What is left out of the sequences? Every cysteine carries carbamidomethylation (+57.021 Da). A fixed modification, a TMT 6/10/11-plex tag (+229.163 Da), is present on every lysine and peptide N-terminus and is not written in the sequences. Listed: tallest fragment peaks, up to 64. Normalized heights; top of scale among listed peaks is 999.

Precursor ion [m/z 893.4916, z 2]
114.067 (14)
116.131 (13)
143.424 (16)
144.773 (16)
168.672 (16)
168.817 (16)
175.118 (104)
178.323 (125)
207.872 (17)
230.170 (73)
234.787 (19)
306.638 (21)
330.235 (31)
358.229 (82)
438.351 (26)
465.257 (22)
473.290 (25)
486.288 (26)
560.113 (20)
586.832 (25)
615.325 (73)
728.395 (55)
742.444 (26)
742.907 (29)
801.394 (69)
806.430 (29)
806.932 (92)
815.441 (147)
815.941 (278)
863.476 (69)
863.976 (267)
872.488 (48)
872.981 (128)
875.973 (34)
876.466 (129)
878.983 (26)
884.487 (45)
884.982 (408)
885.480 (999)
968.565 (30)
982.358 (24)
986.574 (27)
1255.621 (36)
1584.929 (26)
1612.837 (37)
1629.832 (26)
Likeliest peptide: QQEGESRLNLVQR (0.99)
Elemental formula: C71[13C]4H129N24[15N]O25; Calculated mass: 1784.9696 Da; Precursor error: -0.5 ppm; Intensity explained: 26%; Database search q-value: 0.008; Neutral mass: 1784.969 Da; Residues the ladder does not order: G4-E5, S6-R7, L8-Q12
Identified fragments:
- 884.982: p-NH3²⁺
- 175.118: y1
- 358.229: b1
- 615.325: b3
- 230.170: cleaved tag
- 801.394: b5
- 884.487: p-H2O²⁺
- 330.235: a1
- 968.565: y8-NH3
- 806.430: b12²⁺
- 742.444: y6
- 486.288: b2

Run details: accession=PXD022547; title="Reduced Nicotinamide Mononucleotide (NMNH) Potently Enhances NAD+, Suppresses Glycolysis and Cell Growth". Sample origin: Homo sapiens. Experimental condition: material: cultured cells. enzyme=trypsin. Fragment spectra were generated by HCD and measured on Orbitrap Fusion Lumos.